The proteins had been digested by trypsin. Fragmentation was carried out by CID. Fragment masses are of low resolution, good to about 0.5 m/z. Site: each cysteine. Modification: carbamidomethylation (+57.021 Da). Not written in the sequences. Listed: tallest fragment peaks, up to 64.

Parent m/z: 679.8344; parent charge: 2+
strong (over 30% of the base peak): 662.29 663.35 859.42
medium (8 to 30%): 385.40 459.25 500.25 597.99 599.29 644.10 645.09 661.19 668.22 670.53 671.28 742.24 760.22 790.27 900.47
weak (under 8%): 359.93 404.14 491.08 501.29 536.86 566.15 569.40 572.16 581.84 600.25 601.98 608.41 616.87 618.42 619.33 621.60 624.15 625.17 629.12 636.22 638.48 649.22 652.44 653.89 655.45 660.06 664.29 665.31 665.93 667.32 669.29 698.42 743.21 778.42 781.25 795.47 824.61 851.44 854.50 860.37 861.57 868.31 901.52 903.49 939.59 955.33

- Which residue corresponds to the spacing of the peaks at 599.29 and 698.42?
  Gap of 99.13 observed, consistent with residue mass 99.07 for valine (V).

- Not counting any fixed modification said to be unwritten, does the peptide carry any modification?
  Yes. Mods: acetylation on the N-terminus.

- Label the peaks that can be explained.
  385.40 y_3, 459.25 b_4, 500.25 y_4, 501.29 y_4 M+1, 599.29 y_5, 600.25 y_5 M+1, 661.19 b_6, 698.42 y_6, 742.24 b_7-H2O, 743.21 b_7-H2O M+1, 760.22 b_7, 859.42 b_8, 860.37 b_8 M+1, 900.47 y_8, 901.52 y_8 M+1

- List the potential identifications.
  [+42.0106]-MDAVDSVVDPLR
Est. probability: 0.99

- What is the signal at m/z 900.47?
  m/z 900.47 is y_8: the last 8 residues (DSVVDPLR), charge 1+.

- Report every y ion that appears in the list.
  y3, y4, y5, y6 and y8.

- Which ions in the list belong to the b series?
  b4, b6, b7 and b8.

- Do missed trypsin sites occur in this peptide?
  Zero.